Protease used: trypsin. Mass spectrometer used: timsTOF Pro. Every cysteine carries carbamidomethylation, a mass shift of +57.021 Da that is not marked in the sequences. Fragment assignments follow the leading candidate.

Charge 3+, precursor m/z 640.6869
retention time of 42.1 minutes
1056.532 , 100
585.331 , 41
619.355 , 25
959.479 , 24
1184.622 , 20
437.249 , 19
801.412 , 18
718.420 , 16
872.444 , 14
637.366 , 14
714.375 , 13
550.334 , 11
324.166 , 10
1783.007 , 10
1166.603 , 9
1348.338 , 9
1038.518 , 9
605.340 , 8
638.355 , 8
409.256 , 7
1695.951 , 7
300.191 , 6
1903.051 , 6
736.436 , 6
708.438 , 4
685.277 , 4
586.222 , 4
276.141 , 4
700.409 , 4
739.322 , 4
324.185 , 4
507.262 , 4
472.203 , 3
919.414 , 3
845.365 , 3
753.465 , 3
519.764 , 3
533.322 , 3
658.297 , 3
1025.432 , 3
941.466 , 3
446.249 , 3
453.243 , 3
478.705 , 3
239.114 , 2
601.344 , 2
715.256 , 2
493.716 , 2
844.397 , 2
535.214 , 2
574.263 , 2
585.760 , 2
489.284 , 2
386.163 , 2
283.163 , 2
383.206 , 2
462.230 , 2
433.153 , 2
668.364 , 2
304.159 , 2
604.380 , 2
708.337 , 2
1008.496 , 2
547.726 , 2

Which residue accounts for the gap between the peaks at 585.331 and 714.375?
A residue mass of 129.043, that of glutamate (E), matches the observed gap of 129.044.

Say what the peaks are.
internal SVL	300.191
y2	304.159
b3	324.166
a4	409.256
b4	437.249
internal PSASE	472.203
y10-H2O++	519.764
b5	550.334
y5	585.331
b6-H2O	619.355
b6	637.366
b13++	668.364
a7	708.438
y6	714.375
b7-H2O	718.420
b7	736.436
y7	801.412
y8	872.444
y9-H2O	941.466
y9	959.479
y10-H2O	1038.518
y10	1056.532
y11-H2O	1166.603
y11	1184.622
y16	1695.951
y17	1783.007

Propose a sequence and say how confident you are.
HSVLISVKPSASEPAIER 0.99

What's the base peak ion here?
The ion observed at m/z 1056.532 is y10. It represents the last 10 residues (PSASEPAIER), charge 1+.

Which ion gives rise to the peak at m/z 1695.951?
m/z 1695.951 is assigned as y16, that is, the last 16 residues (VLISVKPSASEPAIER), charge 1+.

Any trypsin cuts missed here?
None.

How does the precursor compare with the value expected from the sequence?
The theoretical m/z is 640.6898, which gives an error of -4.6 ppm.